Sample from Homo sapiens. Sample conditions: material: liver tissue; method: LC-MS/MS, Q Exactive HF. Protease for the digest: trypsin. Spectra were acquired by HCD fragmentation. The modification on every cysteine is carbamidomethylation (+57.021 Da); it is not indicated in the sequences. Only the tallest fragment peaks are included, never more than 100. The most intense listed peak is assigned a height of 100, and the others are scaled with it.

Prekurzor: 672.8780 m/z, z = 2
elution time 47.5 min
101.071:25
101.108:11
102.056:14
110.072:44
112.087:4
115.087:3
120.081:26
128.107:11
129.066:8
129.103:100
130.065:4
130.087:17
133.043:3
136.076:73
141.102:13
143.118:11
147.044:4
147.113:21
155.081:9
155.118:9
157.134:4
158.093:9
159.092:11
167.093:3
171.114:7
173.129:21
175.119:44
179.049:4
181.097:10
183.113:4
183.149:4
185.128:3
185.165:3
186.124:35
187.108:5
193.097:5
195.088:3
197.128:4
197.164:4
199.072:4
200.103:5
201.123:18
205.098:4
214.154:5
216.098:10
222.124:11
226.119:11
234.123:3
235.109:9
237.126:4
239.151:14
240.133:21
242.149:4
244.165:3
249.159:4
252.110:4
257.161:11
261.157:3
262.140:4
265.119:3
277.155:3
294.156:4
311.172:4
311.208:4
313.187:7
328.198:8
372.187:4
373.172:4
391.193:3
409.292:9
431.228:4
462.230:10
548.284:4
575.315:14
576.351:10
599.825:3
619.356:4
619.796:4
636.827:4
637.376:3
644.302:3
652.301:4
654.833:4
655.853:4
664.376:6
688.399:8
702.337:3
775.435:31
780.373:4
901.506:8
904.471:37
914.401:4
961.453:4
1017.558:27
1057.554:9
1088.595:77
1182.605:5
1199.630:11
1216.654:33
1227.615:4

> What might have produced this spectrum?
KQALESILASER, 0.99

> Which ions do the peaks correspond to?
- 101.071: Q immonium
- 101.108: a1
- 102.056: E immonium
- 112.087: R-NH3 immonium
- 158.093: y1-NH3
- 175.119: y1
- 239.151: b2-H2O
- 240.133: b2-NH3
- 257.161: b2
- 311.172: b3-NH3
- 313.187: internal QAL
- 328.198: b3
- 391.193: y3
- 462.230: y4
- 575.315: y5
- 599.825: y11-H2O^2+
- 688.399: y6
- 775.435: y7
- 904.471: y8
- 1017.558: y9
- 1088.595: y10
- 1199.630: y11-NH3
- 1216.654: y11